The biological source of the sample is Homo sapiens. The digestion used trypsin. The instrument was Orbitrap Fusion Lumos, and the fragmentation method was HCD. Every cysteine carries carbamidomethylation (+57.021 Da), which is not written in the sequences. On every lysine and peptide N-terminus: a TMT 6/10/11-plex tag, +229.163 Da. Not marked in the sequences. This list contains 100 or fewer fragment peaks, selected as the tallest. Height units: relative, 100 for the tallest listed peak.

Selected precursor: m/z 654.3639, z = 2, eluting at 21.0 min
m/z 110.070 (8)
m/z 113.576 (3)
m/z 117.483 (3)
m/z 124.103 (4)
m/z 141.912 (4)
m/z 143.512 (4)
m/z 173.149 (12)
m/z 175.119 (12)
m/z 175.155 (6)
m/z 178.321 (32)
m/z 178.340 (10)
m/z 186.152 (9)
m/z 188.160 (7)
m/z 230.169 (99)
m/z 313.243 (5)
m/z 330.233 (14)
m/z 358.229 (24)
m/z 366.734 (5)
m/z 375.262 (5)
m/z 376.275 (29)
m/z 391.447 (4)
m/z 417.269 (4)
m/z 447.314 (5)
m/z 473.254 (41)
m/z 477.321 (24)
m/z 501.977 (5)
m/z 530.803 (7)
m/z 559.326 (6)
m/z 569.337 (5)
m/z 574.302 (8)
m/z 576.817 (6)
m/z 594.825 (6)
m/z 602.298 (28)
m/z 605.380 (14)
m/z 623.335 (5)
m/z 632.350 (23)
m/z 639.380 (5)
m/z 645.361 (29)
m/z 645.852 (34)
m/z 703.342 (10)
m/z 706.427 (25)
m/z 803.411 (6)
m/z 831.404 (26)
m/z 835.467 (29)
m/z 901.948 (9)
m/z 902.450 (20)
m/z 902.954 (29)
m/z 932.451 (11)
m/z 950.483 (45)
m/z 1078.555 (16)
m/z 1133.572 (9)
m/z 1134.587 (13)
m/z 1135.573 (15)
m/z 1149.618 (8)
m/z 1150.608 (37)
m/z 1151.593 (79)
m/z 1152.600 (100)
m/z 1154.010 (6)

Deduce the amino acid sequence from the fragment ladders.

Precursor m/z 654.3639, charge 2+, neutral mass 1306.713 Da.

From the C-terminus, the y series, with water plus one proton (19.018) as its origin:
y1 376.275: +357.257 = K(+229.16)
y2 477.321: +101.046 = T
y3 605.380: +128.059 = Q
y4 706.427: +101.047 = T
y5 835.467: +129.040 = E
y6 950.483: +115.016 = D
Whole peptide (MH+) minus the last y ion: 357.24 = Q with the terminal +229.16

The b ions, taken from the N-terminus, build up from a proton (1.007):
b1 358.229: +357.222 = Q with the terminal +229.16
b2 473.254: +115.025 = D
b3 602.298: +129.044 = E
b4 703.342: +101.044 = T
b5 831.404: +128.062 = Q
b6 932.451: +101.047 = T
Interval from the last b ion to the full peptide (MH+ less H2O): 357.26 = K(+229.16)

The peptide in the match is QDETQTK, at 1306.713 Da by calculation.

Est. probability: 99%
Peak identities: cleaved tag = 230.17 | a1 = 330.23 | b1 = 358.23 | y1 = 376.28 | b2 = 473.25 | y2 = 477.32 | a3 = 574.30 | b3 = 602.30 | y3 = 605.38 | precursor-H2O^2 = 645.36 | precursor-NH3^2 = 645.85 | b4 = 703.34 | y4 = 706.43 | a5 = 803.41 | b5 = 831.40 | y5 = 835.47 | b6 = 932.45 | y6 = 950.48